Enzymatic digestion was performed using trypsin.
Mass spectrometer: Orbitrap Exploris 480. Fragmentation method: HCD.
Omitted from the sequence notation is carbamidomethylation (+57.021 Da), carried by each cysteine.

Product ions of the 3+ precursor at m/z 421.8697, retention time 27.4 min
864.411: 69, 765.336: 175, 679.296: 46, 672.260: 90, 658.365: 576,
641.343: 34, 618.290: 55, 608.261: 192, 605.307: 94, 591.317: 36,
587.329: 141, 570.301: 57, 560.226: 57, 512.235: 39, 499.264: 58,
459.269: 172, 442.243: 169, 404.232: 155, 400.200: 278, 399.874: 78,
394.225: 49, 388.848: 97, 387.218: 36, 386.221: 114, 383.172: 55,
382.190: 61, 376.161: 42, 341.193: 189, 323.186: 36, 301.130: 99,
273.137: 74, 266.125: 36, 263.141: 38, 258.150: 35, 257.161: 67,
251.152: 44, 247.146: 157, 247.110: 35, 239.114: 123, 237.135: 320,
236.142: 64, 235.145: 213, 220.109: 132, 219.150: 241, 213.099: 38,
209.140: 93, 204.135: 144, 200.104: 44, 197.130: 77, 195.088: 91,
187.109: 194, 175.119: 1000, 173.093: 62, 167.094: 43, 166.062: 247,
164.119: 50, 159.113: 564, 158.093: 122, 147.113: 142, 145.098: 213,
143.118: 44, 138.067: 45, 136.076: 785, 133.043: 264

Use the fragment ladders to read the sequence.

With m/z 421.8697 and charge 3+, the precursor has a neutral mass of 1262.587 Da.

For the y series, read from the C-terminus and start from water plus a proton (19.018):
y1 147.113: +128.095 = K
y2 204.135: +57.022 = G
y3 341.193: +137.058 = H
y4 442.243: +101.050 = T
y5 605.307: +163.064 = Y
y6 765.336: +160.029 = C(+57.02)
y7 864.411: +99.075 = V
Between the last y ion and the whole peptide (MH+): 399.18 = a gap, left open

b ions in order from the N-terminus, measured from a proton (1.007):
b2 237.135: +236.128 = a gap consistent with H + V
b3 400.200: +163.065 = Y
b4 499.264: +99.064 = V

These singly charged ions give only part of the sequence: <gap 236.128>YVCYTHGK.

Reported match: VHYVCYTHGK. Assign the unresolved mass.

- VH: calculated 236.127, observed 236.128
The whole peptide comes to 1262.587 Da, against 1262.587 measured.

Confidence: confident, 99%
Assignments: Imm-C(cam) (133.043); Imm-Y (136.076); y1 (147.113); y2-NH3 (187.109); y2 (204.135); a2 (209.140); b2 (237.135); y3-H2O (323.186); y3 (341.193); b3-H2O (382.190); y6++ (383.172); y9+++ (388.848); b3 (400.200); y4 (442.243); b4 (499.264); int HYVC (560.226); y5 (605.307); y6 (765.336); y7 (864.411)